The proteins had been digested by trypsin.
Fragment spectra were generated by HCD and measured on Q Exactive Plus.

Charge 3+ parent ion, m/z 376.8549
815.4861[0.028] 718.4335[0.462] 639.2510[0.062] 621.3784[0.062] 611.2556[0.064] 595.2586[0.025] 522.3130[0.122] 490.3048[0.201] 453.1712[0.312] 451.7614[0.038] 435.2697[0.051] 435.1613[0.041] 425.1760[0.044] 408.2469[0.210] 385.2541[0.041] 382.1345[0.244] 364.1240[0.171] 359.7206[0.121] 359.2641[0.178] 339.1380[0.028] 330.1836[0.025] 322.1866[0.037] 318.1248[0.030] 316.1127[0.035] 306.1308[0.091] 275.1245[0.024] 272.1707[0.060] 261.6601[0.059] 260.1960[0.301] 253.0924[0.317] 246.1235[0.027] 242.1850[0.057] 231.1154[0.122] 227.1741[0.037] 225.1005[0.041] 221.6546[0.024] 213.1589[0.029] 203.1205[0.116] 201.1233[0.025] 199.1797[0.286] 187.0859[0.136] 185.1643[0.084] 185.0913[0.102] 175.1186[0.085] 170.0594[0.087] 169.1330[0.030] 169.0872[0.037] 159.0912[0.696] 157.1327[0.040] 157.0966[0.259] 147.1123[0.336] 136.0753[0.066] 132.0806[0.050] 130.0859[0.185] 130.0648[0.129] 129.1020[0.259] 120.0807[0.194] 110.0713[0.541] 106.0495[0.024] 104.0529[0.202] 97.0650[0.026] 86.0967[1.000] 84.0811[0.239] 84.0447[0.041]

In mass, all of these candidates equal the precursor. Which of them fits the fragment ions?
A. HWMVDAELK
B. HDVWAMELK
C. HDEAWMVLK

The answer is C. Per candidate, the matched b and y ions number 2 for A, 3 for B and 8 for C.

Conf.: firm, 99%
Fragment matches:
imm L/I: 86.0967
imm W: 159.0912
imm H: 110.0713
y1: 147.1123
b2: 253.0924
b4: 453.1712
y2: 260.1960
y1-H2O: 129.1020
b3: 382.1345
imm K-NH3: 84.0811
imm M: 104.0529
y4: 490.3048
y1-NH3: 130.0859
y3: 359.2641
b3-H2O: 364.1240
int MV: 231.1154
int MV-CO: 203.1205
int VL-CO: 185.1643
a5: 611.2556
b5: 639.2510
y2-H2O: 242.1850
a4: 425.1760
b4-H2O: 435.1613
a2: 225.1005
imm E-H2O: 84.0447
int DEA: 316.1127
int WM: 318.1248
int VL: 213.1589
y5-NH3(2+): 330.1836
Further peaks fit a co-eluting peptide: LISPPVHLPR [z=3] - y1 175.1186, b2 227.1741, y2 272.1707, y3 385.2541, y4 522.3130, y5 621.3784, y6 718.4335, y7 815.4861